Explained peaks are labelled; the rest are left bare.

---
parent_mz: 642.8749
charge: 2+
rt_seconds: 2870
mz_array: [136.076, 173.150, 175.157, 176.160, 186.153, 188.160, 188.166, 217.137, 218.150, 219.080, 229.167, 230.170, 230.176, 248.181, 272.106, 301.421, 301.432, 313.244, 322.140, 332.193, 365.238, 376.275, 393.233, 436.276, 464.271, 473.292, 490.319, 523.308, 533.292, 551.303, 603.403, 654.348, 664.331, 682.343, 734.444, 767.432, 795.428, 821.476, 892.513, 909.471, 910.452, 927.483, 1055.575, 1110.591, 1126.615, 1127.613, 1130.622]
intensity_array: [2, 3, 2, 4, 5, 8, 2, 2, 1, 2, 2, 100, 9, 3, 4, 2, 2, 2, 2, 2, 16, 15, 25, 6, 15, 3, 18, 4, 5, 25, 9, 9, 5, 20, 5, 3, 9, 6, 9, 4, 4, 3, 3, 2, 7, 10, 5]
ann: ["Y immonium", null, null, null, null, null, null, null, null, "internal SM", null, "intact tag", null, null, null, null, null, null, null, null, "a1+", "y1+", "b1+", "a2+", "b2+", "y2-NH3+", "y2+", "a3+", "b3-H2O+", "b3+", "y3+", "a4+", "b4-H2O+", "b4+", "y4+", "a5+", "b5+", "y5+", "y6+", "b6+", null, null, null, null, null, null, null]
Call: (tmt)-YASMINK(tmt)
ID confidence: 0.99
PTMs: a TMT 6/10/11-plex tag on the N-terminus and a TMT 6/10/11-plex tag on K7; Calculated mass: 1283.7313 Da; Explained intensity: 78%; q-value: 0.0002; From protein: NADH dehydrogenase [ubiquinone] 1 alpha subcomplex subunit 3 (Ndufa3, Q9CQ91); Measured neutral mass: 1283.735 Da

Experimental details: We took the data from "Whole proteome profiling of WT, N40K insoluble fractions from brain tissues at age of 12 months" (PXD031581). The sample derives from Mus musculus. Conditions of this sample: run type: fraction series; material: hippocampus; time: 12 months of age; extract: RIPA-insoluble fraction (8 M urea, 2% SDS); tmt mix: wild type and N40K transgenic; fraction: 25. The digestion used trypsin. Setup: Q Exactive HF, HCD.